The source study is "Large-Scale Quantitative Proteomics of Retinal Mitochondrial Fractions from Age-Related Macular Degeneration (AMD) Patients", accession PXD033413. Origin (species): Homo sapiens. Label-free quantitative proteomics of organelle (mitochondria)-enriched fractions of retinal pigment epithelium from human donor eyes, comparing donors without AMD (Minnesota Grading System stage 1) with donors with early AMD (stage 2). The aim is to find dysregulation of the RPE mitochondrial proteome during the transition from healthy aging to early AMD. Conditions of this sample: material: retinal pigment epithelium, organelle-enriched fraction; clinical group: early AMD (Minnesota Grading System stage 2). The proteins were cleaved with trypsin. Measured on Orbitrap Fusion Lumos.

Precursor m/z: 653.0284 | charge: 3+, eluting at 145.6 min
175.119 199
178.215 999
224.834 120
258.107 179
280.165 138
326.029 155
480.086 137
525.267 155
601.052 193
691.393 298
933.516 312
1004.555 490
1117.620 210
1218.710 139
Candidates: {"GAEATLPTVIAELQQFLR": "90%"}
Calculated mass: 1956.0680 Da
Intensity explained: 50%
Backbone bonds with an ion: 6 of 17
Protein match: GPI ethanolamine phosphate transferase 3, catalytic subunit (PIGO, Q8TEQ8)
Position in protein: 416-433
Protein's organism: Homo sapiens
Fragment matches:
175.119 199 y1
178.215 999 ?
224.834 120 ?
258.107 179 b3
280.165 138 ?
326.029 155 ?
480.086 137 ?
525.267 155 b6-H2O
601.052 193 ?
691.393 298 y5
933.516 312 y7
1004.555 490 y8
1117.620 210 y9
1218.710 139 ?